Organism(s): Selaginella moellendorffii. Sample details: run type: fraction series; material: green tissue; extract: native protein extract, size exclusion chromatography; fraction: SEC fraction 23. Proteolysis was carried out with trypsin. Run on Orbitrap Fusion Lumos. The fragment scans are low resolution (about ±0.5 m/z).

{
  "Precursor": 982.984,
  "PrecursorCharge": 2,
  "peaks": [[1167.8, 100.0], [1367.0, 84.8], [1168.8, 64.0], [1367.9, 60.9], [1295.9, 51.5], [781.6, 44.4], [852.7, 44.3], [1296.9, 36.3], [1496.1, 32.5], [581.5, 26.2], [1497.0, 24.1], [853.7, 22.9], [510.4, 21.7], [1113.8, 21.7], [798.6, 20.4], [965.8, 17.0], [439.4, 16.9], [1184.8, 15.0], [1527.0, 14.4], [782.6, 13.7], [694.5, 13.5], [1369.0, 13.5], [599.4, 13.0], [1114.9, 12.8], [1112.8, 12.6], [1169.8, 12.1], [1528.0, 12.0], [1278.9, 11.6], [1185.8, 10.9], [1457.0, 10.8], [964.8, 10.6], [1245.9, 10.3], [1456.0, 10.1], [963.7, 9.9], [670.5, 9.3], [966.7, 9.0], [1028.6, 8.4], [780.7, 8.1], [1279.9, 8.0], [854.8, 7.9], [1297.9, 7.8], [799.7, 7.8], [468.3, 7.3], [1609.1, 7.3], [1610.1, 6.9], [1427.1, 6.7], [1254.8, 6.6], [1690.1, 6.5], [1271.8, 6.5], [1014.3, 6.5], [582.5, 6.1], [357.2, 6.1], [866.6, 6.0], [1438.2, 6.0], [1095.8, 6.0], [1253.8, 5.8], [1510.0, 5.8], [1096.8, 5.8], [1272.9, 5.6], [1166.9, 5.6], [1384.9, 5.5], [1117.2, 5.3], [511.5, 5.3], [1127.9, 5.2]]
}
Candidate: LGADLEAQWEASLAAYEK (prob. 99%)
Modifications: none
Matched intensity: 86%
Cleavages seen: 12 of 17
Observed mass: 1963.953 Da
Labelled peaks: 1167.8 y10; 1367.0 y12; 1168.8 y10 isotope; 1367.9 y12 isotope; 1295.9 y11; 781.6 y7; 852.7 y8; 1296.9 y11 isotope; 1496.1 y13; 581.5 y5 or b6-H2O; 1497.0 y13 isotope; 853.7 y8 isotope; 510.4 y4; 1113.8 b10; 798.6 b8; 439.4 y3; 1184.8 b11; 1527.0 b15; 782.6 y7 isotope; 694.5 y6; 599.4 b6; 1114.9 b10 isotope; 1528.0 b15 isotope; 1278.9 y11-NH3; 1185.8 b11 isotope; 1457.0 b14 isotope; 964.8 y9-NH3; 1456.0 b14; 963.7 y9-H2O; 670.5 b7; 780.7 b8-H2O; 1279.9 y11-NH3 isotope; 799.7 b8 isotope; 1609.1 y14; 1610.1 y14 isotope; 1254.8 b12-NH3; 1690.1 b16; 1271.8 b12; 357.2 b4; 1095.8 b10-H2O; 1253.8 b12-H2O; 1510.0 b15-NH3; 1272.9 b12 isotope; 1166.9 b11-H2O; 1384.9 b13; 511.5 y4 isotope